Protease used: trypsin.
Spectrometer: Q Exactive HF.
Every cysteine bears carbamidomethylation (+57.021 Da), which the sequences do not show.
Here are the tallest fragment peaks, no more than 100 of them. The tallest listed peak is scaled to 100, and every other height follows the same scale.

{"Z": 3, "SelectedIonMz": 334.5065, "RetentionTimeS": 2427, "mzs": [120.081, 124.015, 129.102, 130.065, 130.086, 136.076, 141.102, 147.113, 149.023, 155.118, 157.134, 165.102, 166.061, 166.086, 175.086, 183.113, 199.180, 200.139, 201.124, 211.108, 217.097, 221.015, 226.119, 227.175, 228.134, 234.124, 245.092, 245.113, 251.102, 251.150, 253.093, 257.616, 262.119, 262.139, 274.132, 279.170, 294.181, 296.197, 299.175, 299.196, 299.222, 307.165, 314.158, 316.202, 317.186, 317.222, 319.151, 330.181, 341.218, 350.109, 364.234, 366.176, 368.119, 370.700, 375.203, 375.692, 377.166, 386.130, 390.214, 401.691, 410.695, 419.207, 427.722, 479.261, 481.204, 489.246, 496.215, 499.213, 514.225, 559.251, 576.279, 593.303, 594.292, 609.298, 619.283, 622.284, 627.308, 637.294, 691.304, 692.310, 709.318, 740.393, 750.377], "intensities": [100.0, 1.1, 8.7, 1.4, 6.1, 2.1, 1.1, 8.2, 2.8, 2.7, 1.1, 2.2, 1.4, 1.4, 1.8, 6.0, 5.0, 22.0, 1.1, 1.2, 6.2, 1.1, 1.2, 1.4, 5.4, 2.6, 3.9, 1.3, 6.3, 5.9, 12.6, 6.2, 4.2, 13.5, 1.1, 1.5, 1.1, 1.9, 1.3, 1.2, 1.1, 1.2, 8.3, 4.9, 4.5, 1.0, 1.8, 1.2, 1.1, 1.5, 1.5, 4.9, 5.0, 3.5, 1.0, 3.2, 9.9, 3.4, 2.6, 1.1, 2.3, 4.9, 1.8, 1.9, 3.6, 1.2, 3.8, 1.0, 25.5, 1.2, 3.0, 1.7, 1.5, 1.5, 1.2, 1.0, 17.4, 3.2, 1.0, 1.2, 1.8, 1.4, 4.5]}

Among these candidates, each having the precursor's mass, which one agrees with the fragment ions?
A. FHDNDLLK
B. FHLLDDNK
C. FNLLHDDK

C fits best. b and y ions matched to peaks: 2 for A, 2 for B and 12 for C.

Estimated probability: 99%
Fragment annotation: Imm-F = 120.08, y4 = 514.23, int. NL-CO = 200.14, y5 = 627.31, y2 = 262.14, int. HD = 253.09, y3 = 377.17, y1-H2O = 129.10, y5^2 = 314.16, y1 = 147.11, y4^2 = 257.62, y1-NH3 = 130.09, int. LH = 251.15, int. NL = 228.13, int. LL-CO = 199.18, int. HDD = 368.12, y7-NH3^2 = 419.21, int. LHD = 366.18, b2 = 262.12, b2-NH3 = 245.09, y4-H2O = 496.22, int. LHDD = 481.20, y6^2 = 370.70, a2 = 234.12, int. LLHD = 479.26, y7^2 = 427.72, int. LLH = 364.23, y5-H2O = 609.30, y6 = 740.39, int. LL = 227.18, y2-NH3 = 245.11, int. NLL = 341.22, b3 = 375.20